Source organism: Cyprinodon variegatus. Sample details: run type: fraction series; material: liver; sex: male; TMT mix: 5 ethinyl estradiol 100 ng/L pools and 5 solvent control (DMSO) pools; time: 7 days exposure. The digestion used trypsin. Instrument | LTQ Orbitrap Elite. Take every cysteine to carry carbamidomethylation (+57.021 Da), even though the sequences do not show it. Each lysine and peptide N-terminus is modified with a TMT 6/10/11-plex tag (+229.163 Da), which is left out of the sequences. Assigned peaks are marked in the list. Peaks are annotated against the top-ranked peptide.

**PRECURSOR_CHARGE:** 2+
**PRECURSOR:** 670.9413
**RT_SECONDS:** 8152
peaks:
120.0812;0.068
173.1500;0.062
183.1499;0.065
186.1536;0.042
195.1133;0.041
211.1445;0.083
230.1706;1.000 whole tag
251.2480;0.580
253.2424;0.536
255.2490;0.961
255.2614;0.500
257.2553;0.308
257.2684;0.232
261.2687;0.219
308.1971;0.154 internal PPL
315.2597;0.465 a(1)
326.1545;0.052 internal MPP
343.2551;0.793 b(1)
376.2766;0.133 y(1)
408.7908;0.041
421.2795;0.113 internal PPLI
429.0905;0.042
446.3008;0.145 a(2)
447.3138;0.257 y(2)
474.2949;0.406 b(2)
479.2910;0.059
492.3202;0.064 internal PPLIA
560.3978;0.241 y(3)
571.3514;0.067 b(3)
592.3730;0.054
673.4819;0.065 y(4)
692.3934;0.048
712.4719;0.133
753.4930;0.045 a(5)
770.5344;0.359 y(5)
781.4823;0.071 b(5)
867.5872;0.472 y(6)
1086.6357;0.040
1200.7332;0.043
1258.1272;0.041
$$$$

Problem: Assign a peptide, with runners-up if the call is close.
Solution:
- LMPPLIAK: 0.99

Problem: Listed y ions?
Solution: y1, y2, y3, y4, y5 and y6.

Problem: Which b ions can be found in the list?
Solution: b1, b2, b3 and b5.

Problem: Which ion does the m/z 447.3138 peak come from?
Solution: m/z 447.3138 is labelled y(2), which refers to the last 2 residues (AK), charge 1+.

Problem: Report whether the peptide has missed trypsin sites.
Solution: Zero missed sites.